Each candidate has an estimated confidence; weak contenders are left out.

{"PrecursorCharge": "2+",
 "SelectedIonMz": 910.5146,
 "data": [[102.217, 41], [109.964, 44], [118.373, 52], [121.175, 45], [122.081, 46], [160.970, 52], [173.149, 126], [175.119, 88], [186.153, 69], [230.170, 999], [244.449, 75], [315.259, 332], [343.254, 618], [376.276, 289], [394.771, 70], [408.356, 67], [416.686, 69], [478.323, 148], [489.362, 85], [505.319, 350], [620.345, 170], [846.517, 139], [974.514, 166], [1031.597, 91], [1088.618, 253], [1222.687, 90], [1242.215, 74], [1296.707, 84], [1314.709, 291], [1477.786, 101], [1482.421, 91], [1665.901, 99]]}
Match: (tmt)-LYPEGGQLLDEK(tmt)
Probability: 99%
Modified residues: a TMT 6/10/11-plex tag on the N-terminus and a TMT 6/10/11-plex tag on K12; Error: +0.7 ppm; Bonds covered: 8 of 11; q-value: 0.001; Neutral mass: 1819.015 Da; Residues the ladder does not order: P3-E4, G6-Q7
Peaks accounted for:
cleaved tag 230.170
a1 315.259
b1 343.254
y1 376.276
a2 478.323
y2 505.319
y3 620.345
y5 846.517
b7 974.514
y7 1031.597
y8 1088.618
y10-H2O 1296.707
y10 1314.709
y11 1477.786

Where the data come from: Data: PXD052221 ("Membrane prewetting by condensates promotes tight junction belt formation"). Species: Canis lupus familiaris. APEX2 biotin-phenol labelling, SP3 digestion with trypsin, TMT10plex labelling, high-pH fractionation into 6 fractions, nanoLC on Orbitrap Fusion Lumos, data-dependent acquisition. Conditions of this sample: strain: MDCK-II. Protease: trypsin. Measurements were performed with Orbitrap Fusion Lumos as the instrument.